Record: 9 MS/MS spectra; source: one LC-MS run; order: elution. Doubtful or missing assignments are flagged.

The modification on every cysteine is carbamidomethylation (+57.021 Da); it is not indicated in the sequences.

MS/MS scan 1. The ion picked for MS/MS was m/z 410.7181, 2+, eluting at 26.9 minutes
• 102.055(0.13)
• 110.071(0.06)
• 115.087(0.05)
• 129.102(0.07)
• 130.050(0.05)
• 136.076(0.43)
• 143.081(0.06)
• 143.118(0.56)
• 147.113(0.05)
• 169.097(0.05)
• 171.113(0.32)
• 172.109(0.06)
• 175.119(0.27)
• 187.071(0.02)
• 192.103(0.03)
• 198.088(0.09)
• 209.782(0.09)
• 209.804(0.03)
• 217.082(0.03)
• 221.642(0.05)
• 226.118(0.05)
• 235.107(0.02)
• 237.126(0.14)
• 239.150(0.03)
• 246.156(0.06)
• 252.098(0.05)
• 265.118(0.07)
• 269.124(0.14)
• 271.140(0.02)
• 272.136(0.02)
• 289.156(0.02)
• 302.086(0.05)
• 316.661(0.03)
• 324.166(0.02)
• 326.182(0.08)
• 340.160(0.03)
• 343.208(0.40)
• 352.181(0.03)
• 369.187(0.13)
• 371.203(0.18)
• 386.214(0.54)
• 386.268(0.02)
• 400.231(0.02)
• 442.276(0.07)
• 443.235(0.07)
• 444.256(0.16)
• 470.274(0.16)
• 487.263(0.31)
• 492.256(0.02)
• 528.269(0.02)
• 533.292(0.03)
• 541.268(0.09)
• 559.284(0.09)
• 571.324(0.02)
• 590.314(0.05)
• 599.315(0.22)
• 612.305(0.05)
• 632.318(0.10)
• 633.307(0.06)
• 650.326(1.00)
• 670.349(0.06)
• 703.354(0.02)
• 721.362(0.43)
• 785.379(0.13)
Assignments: 136.076 [immonium Y], 143.118 [a2], 171.113 [b2], 175.119 [y1], 235.107 [internal-AY], 237.126 [internal-YT-CO], 265.118 [internal-YT], 272.136 [y2-NH3], 316.661 [y5-H2O++], 352.181 [y6-H2O++], 369.187 [y3-NH3], 386.214 [y3], 487.263 [y4], 632.318 [y5-H2O], 650.326 [y5], 703.354 [y6-H2O], 721.362 [y6]
Top hit: VAYTPNR [high]
Chemical formula: C36H57N11O11
Error: -2.7 ppm
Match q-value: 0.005
Source protein: Probable succinyl-diaminopimelate desuccinylase (BSQ49_10660, A0A3Q8CMN4)
Looks chimeric with: VRDVEADTPAR (3+), giving 246.156 [y2], 343.208 [y3], 371.203 [b3], 444.256 [y4], 470.274 [b4], 559.284 [y5], 599.315 [b5], 670.349 [b6], 785.379 [b7]

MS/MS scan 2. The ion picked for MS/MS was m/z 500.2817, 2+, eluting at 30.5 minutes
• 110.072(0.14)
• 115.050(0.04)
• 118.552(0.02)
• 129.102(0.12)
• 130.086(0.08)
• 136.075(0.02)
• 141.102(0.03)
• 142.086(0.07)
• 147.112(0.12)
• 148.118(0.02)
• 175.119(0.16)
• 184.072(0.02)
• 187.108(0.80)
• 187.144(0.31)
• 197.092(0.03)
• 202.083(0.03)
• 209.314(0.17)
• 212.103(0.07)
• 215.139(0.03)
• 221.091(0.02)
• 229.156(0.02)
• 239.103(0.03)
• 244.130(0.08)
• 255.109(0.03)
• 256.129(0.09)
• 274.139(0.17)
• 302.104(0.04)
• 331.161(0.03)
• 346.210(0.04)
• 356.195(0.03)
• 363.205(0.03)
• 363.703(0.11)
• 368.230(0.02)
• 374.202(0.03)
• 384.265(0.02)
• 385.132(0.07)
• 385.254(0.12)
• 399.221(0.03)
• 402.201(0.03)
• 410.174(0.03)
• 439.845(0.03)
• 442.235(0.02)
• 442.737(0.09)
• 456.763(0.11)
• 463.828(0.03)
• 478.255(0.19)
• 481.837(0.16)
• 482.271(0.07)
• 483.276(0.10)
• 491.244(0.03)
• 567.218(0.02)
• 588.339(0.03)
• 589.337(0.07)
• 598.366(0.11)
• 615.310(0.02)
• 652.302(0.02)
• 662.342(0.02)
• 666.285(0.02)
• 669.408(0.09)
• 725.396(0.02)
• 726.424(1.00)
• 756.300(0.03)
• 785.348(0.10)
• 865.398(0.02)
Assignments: no ion series assigned
Top hit: none found

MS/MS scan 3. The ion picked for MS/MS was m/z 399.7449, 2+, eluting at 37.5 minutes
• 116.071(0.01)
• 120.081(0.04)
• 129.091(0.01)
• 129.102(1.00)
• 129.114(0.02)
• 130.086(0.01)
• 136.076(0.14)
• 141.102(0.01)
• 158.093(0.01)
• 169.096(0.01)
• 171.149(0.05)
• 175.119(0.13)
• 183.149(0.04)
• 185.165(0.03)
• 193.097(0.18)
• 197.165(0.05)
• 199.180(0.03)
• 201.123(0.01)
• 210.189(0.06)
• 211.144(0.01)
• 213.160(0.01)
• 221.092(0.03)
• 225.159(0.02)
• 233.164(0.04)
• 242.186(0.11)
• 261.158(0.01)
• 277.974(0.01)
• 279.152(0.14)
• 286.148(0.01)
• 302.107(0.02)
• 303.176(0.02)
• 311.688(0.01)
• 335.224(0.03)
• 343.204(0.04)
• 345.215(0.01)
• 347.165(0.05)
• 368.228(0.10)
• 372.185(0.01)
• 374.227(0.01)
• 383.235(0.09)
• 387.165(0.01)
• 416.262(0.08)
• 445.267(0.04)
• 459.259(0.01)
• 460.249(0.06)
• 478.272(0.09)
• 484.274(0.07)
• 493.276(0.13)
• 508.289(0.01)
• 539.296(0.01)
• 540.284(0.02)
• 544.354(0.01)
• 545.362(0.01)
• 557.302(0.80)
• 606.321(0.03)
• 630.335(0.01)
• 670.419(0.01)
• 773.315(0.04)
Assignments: 129.114 [immonium R], 158.093 [y1-NH3], 175.119 [y1], 225.159 [b2-NH3], 242.186 [b2], 279.152 [y5++], 343.204 [y6++], 347.165 [y3], 460.249 [y4], 539.296 [y5-H2O], 540.284 [y5-NH3], 557.302 [y5]
Top hit: LKPLGDR [high]
Chemical formula: C35H63N11O10
Error: -0.9 ppm
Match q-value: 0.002

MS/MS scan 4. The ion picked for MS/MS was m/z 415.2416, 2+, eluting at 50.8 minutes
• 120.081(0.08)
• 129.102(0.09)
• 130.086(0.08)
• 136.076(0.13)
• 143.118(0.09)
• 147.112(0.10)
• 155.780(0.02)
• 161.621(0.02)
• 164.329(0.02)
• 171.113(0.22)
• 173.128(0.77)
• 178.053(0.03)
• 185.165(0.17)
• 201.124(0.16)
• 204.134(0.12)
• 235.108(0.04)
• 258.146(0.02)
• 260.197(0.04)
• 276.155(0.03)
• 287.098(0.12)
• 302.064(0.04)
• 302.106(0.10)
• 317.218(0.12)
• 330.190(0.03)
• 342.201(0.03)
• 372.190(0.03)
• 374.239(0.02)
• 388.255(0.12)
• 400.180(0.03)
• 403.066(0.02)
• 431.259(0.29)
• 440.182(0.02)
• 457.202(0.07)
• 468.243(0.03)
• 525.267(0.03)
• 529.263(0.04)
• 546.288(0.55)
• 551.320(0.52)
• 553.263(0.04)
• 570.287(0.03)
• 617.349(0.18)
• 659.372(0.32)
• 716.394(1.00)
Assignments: 143.118 [a2], 171.113 [b2], 260.197 [y2], 317.218 [y3], 330.190 [y6++], 372.190 [a4], 400.180 [b4], 553.263 [b6-NH3], 570.287 [b6], 659.372 [y6]
Top hit: AVNDLGKI [low]; LAEQQLK [very low]

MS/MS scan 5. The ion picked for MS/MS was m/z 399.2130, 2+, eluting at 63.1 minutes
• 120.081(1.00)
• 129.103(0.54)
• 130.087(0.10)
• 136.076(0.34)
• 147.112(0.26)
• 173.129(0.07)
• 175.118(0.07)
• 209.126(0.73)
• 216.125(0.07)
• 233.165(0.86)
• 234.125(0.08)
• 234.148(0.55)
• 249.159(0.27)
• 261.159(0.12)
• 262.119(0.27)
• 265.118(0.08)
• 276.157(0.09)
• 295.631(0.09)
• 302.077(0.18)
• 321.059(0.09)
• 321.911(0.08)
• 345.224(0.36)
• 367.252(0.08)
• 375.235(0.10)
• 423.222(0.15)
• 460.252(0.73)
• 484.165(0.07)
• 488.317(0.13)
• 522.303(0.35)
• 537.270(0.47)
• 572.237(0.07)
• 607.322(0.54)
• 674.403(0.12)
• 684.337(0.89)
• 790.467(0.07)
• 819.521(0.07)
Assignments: 120.081 [immonium F], 129.103 [y1-H2O], 130.087 [y1-NH3], 147.112 [y1], 233.165 [a2], 261.159 [b2], 262.119 [internal-FGG], 276.157 [y2], 537.270 [y5], 684.337 [y6]
Top hit: LFFGGEK [low]

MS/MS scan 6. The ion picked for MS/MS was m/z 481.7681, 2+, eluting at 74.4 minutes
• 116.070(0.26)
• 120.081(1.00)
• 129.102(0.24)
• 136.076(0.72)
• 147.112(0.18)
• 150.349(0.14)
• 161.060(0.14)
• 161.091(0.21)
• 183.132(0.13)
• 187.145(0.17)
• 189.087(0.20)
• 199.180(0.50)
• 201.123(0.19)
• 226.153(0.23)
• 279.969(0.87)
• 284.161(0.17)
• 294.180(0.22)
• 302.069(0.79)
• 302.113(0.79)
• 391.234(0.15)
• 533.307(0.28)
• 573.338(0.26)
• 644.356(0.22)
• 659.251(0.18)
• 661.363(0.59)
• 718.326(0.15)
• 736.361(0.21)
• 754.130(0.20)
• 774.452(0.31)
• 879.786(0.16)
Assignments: 129.102 [y1-H2O], 147.112 [y1], 161.091 [a2], 189.087 [b2], 284.161 [b3-H2O], 533.307 [y4], 661.363 [y5], 774.452 [y6]
Top hit: STIQSWLK [high]
Chemical formula: C44H71N11O13
Error: -1.7 ppm
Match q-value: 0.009
Source protein: DnaB/C C-terminal domain-containing protein (BSQ49_04960, A0A3Q8C9E2)

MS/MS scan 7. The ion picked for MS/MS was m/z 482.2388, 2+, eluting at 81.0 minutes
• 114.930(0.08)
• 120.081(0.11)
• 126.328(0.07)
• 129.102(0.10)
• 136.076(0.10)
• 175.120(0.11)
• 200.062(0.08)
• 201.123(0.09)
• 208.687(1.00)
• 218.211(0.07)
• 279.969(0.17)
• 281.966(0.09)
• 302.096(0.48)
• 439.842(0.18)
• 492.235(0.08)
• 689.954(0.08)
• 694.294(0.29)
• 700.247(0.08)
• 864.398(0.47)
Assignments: 129.102 [a2], 175.120 [y1], 492.235 [y3], 694.294 [y5], 864.398 [y7]
Top hit: VGLSDMWR [moderate]

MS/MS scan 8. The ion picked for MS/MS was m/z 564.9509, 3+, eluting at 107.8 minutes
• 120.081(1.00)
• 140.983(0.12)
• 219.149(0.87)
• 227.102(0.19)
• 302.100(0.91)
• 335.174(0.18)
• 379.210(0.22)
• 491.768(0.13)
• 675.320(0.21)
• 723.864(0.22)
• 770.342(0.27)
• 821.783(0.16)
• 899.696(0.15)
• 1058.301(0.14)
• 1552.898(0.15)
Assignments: 120.081 [immonium F], 219.149 [a2], 227.102 [internal-PE], 379.210 [y3], 675.320 [y11++], 723.864 [y12++], 770.342 [y6]
Top hit: VFPESLLHFEDFGR [high]
Chemical formula: C80H113N19O22
Error: +0.1 ppm
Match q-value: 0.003
Source protein: Malolactic enzyme (BSQ49_00010, A0A3S6QLT8)

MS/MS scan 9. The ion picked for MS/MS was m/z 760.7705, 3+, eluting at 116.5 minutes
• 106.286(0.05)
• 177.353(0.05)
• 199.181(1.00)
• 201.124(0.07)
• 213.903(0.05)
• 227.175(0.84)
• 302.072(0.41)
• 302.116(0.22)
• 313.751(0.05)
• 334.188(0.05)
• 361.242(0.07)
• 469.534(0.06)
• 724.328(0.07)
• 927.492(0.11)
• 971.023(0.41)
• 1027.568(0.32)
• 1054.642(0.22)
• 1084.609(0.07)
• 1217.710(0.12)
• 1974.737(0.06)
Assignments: 199.181 [a2], 201.124 [internal-IS], 227.175 [b2], 361.242 [y3], 927.492 [y19++], 971.023 [y20++], 1027.568 [y21++], 1054.642 [y10], 1217.710 [y11]
Top hit: LLISGGGTGGHIYPALALIDTLK [high]
Chemical formula: C105H174N26O30
Error: +0.3 ppm
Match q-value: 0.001
Source protein: UDP-N-acetylglucosamine--N-acetylmuramyl-(pentapeptide) pyrophosphoryl-undecaprenol N-acetylglucosamine transferase (murG, A0A3S6QV07)

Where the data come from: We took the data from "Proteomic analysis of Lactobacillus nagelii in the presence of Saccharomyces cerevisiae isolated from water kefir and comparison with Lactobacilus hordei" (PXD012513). Cultures TCA-precipitated, acetone washed, urea lysis with glass-bead disruption, DTT reduction, chloroacetamide alkylation, trypsin digestion, C18 desalting; nanoLC C18 120 min gradient on Q Exactive HF, data-dependent HCD, label-free. Sample details: organism: Liquorilactobacillus hordei; strain: TMW 1.1822; material: whole culture cells; treatment: none (single culture); time: 10 hour; medium: water kefir medium. The sample was digested using trypsin. Peptides were fragmented with HCD and the spectra were recorded on Q Exactive HF.